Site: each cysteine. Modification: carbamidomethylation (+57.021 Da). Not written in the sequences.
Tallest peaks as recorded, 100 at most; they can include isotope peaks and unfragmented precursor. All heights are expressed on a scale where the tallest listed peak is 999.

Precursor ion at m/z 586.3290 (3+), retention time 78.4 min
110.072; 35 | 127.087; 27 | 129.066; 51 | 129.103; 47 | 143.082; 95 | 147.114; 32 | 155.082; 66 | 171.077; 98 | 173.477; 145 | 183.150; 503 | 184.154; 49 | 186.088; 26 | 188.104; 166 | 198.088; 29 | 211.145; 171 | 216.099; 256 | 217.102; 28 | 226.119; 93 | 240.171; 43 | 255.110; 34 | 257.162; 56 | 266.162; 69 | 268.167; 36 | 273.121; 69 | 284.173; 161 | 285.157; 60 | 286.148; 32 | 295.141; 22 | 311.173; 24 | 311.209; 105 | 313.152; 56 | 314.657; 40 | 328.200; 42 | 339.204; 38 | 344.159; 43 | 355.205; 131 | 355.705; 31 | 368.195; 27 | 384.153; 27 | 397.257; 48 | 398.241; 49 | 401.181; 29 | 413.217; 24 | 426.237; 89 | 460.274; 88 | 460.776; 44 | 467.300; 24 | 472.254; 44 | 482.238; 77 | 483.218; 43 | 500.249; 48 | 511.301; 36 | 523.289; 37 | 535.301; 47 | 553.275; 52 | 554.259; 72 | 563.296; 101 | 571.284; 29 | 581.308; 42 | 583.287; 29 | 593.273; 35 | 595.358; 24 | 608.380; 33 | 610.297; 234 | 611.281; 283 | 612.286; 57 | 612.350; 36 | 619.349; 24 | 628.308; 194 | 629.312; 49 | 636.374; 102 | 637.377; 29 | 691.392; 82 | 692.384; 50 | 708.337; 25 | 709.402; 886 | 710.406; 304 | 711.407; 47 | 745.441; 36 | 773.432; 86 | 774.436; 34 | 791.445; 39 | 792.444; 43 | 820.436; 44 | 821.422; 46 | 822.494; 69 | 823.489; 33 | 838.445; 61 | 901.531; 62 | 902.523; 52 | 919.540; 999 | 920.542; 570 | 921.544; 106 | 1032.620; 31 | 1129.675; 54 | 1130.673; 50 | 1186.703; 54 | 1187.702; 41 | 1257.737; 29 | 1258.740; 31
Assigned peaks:
- 147.114: y(1)
- 284.173: y(2)
- 397.257: y(3)
- 511.301: y(4)
- 612.350: y(5)
- 709.402: y(6)
- 355.205: y(6) 2+
- 822.494: y(7)
- 919.540: y(8)
- 460.274: y(8) 2+
- 1032.620: y(9)
- 1129.675: y(10)
- 1186.703: y(11)
- 1257.737: y(12)
- 216.099: b(2)
- 273.121: b(3)
- 344.159: b(4)
- 401.181: b(5)
- 500.249: b(6)
- 571.284: b(7)
- 628.308: b(8)
- 838.445: b(10)
- 129.103: y(1)-H2O
- 266.162: y(2)-H2O
- 691.392: y(6)-H2O
- 901.531: y(8)-H2O
- 198.088: b(2)-H2O
- 255.110: b(3)-H2O
- 384.153: b(5)-NH3
- 482.238: b(6)-H2O
- 483.218: b(6)-NH3
- 553.275: b(7)-H2O
- 554.259: b(7)-NH3
- 610.297: b(8)-H2O
- 611.281: b(8)-NH3
- 708.337: b(9)-NH3
- 820.436: b(10)-H2O
- 821.422: b(10)-NH3
- 188.104: a(2)
- 472.254: a(6)
- 127.087: int GP-CO
- 129.066: int GA
- 155.082: int GP
- 183.150: int PI-CO
- 186.088: int GAG
- 211.145: int PI
- 226.119: int AGP
- 268.167: int GPI
- 285.157: int GAGV
- 295.141: int PTN-H2O
- 313.152: int PTN
- 339.204: int AGPI
- 426.237: int LPTN
- 523.289: int PLPTN
- 563.296: int PTNIH
- 636.374: int PLPTNI
- 110.072: H immonium
- 184.154: int PI-CO 13C
- 217.102: b(2) 13C
- 355.705: y(6) 2+ 13C
- 460.776: y(8) 2+ 13C
- 612.286: b(8)-NH3 13C
- 629.312: b(8) 13C
- 637.377: int PLPTNI 13C
- 710.406: y(6) 13C
- 711.407: y(6) 13C2
- 920.542: y(8) 13C
- 921.544: y(8) 13C2
- 1130.673: y(10) 13C
- 1187.702: y(11) 13C
- 1258.740: y(12) 13C
Peptide matches:
  NTGAGVAGPIPLPTNIHK (very high)
Mods: none
Mass error: +1.1 ppm
Share of listed intensity explained: 85%
Bond coverage: 16 of 17
Protein match: Small ribosomal subunit protein uS10 (rpsJ, Q72CI1)
Taxon: Nitratidesulfovibrio vulgaris
Neutral mass: 1755.965 Da
Order taken from the database: N1-T2

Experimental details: The material is from Nitratidesulfovibrio vulgaris str. Hildenborough. Sample details: strain: Hildenborough DSM 644; material: whole cell pellet; treatment: no sulfamethoxazole; dose: 0 µM; medium: hydrogen, acetate, sulfate; time: day 31, late stationary phase; extract: tryptic digest of crude extract. The protease here was trypsin. Instrument and fragmentation method: Orbitrap Fusion, HCD.